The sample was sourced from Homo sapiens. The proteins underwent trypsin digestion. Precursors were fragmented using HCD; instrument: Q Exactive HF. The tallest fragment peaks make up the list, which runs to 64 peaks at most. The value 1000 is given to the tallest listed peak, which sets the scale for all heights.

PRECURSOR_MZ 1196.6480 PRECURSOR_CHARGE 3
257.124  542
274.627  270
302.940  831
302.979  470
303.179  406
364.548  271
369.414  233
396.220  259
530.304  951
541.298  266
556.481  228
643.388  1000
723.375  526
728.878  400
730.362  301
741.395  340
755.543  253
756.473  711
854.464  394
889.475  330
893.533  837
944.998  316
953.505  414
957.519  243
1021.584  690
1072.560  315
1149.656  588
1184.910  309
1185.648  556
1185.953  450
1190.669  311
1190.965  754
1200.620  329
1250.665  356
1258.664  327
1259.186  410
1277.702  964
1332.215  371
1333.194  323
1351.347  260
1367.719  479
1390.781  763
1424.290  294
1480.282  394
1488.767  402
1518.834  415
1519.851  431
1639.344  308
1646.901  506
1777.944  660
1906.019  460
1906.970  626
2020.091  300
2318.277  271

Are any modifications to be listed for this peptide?
None.

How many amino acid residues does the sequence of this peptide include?
Its length is 30 residues.

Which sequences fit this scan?
- EALGNKQLAFQQQLLQMQQLQQQHLLNLQR (0.99)

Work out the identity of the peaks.
303.179  y2
530.304  y4
643.388  y5
756.473  y6
893.533  y7
1021.584  y8
1149.656  y9
1277.702  y10
1390.781  y11
1518.834  y12
1646.901  y13
1777.944  y14
889.475  y14^2
1906.019  y15
953.505  y15^2
1258.664  y20^2
1332.215  y21^2
1367.719  y22^2
1424.290  y23^2
741.395  b7
854.464  b8
1072.560  b10
1200.620  b11
728.878  b13^2
944.998  y15-NH3^2
723.375  b7-H2O
1190.965  precursor-NH3^3
257.124  internal QQ

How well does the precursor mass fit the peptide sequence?
Theoretical m/z 1196.6458; mass error +1.9 ppm.

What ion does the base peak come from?
That's y5 at m/z 643.388, in other words the last 5 residues (LNLQR), charge 1+.

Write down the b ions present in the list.
b7, b8, b10, b11 and b13.